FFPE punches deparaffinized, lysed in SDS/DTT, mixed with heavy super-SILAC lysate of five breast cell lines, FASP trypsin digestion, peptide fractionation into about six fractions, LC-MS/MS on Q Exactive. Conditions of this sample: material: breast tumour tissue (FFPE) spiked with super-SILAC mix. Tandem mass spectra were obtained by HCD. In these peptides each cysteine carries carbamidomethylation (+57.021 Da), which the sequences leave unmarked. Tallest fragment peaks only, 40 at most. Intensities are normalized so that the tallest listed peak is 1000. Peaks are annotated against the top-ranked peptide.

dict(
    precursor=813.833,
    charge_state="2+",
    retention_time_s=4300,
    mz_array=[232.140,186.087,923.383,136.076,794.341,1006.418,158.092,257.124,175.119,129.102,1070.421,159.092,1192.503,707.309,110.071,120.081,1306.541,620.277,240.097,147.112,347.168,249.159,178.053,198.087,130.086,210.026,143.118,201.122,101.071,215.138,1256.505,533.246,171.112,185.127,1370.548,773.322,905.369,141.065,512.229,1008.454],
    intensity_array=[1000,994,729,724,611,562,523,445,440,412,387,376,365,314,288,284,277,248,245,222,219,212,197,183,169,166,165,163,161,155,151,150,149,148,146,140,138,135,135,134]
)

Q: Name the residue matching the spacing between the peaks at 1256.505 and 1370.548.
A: Taking the difference yields 114.043, in agreement with asparagine (N), residue mass 114.043.

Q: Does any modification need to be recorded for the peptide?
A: Yes, it carries oxidation on M6.

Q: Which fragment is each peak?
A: 175.119 [y(1)+ +R], 232.140 [y(2)+ +G], 347.168 [y(3)+ +D], 533.246 [y(4)+ +W], 620.277 [y(5)+ +S], 707.309 [y(6)+ +S], 794.341 [y(7)+ +S], 923.383 [y(8)+ +E], 1070.421 [y(9)+ +M[Oxidation]], 1256.505 [y(10)+ +W], 1370.548 [y(11)+ +N], 186.087 [b(2)+ +NA], 257.124 [b(3)+ +A], 905.369 [y(8)-H2O+], 1006.418 [y(9)-CH4SO+], 1192.503 [y(10)-CH4SO+], 1306.541 [y(11)-CH4SO+], 240.097 [b(3)-NH3+], 158.092 [a(2)+], 159.092 [immonium W]

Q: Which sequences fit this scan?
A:
1. NAANWM[Oxidation]ESSSWDGR | firm

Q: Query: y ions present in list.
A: y1, y2, y3, y4, y5, y6, y7, y8, y9, y10 and y11.

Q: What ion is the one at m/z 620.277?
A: It is y(5)+ at m/z 620.277: the last 5 residues (SWDGR), charge 1+.

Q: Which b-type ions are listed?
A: b2 and b3.